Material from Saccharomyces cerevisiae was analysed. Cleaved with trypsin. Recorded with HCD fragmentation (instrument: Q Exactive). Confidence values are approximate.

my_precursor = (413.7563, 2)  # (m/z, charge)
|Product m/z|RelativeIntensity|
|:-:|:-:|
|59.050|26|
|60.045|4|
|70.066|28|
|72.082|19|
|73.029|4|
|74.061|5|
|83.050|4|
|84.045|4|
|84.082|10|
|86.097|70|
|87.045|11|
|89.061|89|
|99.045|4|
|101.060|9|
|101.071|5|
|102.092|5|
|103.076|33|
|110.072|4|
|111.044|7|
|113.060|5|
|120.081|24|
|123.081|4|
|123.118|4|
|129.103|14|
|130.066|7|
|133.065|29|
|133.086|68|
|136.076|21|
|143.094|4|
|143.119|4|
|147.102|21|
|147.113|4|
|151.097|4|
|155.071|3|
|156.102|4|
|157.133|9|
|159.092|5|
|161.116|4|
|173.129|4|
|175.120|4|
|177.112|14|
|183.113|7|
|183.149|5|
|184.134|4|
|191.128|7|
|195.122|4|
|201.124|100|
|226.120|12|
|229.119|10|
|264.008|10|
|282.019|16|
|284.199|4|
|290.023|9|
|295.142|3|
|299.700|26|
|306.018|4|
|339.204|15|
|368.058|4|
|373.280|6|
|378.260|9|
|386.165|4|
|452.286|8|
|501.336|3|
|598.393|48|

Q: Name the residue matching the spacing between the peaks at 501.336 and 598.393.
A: A difference of 97.057 is observed; it matches proline (P), residue mass 97.053.

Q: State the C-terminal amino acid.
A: Lysine, K.

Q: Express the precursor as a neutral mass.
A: 825.498 Da, the result of (m/z minus 1.00728) times 2.

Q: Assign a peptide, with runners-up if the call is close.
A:
1) DLPQILK (0.85)

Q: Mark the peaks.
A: 70.066 (immonium P), 84.045 (immonium Q-NH3), 84.082 (immonium K-NH3), 86.097 (immonium L/I), 101.071 (immonium Q), 129.103 (y1-H2O), 147.113 (y1), 201.124 (a2), 229.119 (b2), 299.700 (y5^2), 339.204 (int(LPQ)), 373.280 (y3), 452.286 (int(LPQI)), 501.336 (y4), 598.393 (y5)

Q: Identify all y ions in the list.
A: y1, y3, y4 and y5.

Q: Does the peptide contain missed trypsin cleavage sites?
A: No missed cleavages.

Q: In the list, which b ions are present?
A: b2.

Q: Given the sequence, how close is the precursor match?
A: The computed m/z is 413.7553; the error is therefore +2.5 ppm.